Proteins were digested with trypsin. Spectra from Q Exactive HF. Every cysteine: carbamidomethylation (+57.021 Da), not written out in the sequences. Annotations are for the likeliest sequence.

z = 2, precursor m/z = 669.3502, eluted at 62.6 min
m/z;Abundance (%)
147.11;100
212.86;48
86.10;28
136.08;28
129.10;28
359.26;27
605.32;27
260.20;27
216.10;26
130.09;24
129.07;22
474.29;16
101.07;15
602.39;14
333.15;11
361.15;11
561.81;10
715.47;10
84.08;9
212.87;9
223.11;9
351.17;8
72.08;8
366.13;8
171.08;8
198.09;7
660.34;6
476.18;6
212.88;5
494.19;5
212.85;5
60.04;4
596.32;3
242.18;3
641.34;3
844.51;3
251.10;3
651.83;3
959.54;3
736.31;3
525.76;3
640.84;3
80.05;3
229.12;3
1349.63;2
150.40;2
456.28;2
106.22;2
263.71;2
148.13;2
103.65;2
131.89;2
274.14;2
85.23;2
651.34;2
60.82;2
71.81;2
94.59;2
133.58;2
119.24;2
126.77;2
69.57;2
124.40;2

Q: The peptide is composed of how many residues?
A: Length: 12 residues.

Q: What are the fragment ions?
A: 147.11: y(1); 260.20: y(2); 359.26: y(3); 474.29: y(4); 602.39: y(5); 715.47: y(6); 844.51: y(7); 959.54: y(8); 561.81: y(9)^2; 605.32: y(10)^2; 640.84: y(11)^2; 129.07: b(2); 216.10: b(3); 494.19: b(5); 736.31: b(7); 129.10: y(1)-H2O; 130.09: y(1)-NH3; 242.18: y(2)-H2O; 456.28: y(4)-H2O; 596.32: y(10)-H2O^2; 198.09: b(3)-H2O; 361.15: b(4)-H2O; 476.18: b(5)-H2O; 101.07: a(2); 660.34: parent-H2O^2; 223.11: internal-SY-CO; 251.10: internal-SY; 366.13: internal-SYD; 60.04: immonium S; 72.08: immonium V; 84.08: immonium K-NH3; 86.10: immonium L/I; 136.08: immonium Y; 641.34: y(11)^2 13C

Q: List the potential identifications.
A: GASYDEIKDVIK (prob. 0.99)

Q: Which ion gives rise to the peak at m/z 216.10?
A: The peak at m/z 216.10 is b(3): the first 3 residues (GAS), charge 1+.

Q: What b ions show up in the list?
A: b2, b3, b5 and b7.

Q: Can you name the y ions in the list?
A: y1, y2, y3, y4, y5, y6, y7, y8, y9, y10 and y11.

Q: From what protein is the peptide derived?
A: Glyceraldehyde-3-phosphate dehydrogenase (CNAG_06699, J9VRH1), residues 251 to 262.